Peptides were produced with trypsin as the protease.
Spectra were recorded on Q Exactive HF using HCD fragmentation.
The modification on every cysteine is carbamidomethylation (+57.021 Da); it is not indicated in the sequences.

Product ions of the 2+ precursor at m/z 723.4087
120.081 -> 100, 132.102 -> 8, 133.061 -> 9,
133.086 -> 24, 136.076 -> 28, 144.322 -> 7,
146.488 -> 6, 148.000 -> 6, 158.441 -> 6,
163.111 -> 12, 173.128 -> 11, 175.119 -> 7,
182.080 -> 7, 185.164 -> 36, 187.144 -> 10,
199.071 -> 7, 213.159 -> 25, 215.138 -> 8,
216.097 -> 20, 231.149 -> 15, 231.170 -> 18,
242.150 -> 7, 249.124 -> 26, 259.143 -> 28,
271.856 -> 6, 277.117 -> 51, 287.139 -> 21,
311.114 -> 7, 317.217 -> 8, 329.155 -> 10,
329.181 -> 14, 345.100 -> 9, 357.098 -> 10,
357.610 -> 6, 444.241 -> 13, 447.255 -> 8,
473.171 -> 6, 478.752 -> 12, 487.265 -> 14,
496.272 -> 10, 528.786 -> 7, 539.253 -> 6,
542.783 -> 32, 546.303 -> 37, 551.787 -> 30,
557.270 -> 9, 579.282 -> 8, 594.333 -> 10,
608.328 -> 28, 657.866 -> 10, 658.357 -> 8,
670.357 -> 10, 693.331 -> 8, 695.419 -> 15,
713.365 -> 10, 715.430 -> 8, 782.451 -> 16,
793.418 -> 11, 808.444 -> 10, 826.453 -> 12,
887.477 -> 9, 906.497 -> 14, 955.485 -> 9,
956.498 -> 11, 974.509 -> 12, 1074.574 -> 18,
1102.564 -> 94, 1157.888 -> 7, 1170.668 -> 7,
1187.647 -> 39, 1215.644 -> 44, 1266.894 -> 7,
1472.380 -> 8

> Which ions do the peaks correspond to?
y1 +L	132.102
y2 +V	231.170
b2 +FE	277.117
b4 +IR	546.303
b7 +PPF	887.477
b7^2	444.241
b8 +S	974.509
b9 +Q	1102.564
b9^2	551.787
b10 +L	1215.644
b10^2	608.328
b11^2 +V	657.866
y2-H2O	213.159
b8-H2O	956.498
b8-H2O^2	478.752
b9-H2O^2	542.783
a2	249.124
a9	1074.574
a10	1187.647
internal SQ	216.097
internal QL	242.150
internal SQL	329.181
internal PPFSQ	557.270
internal PPFSQL	670.357
imm. F	120.081

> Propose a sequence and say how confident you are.
FEIRPPFSQLVL 99%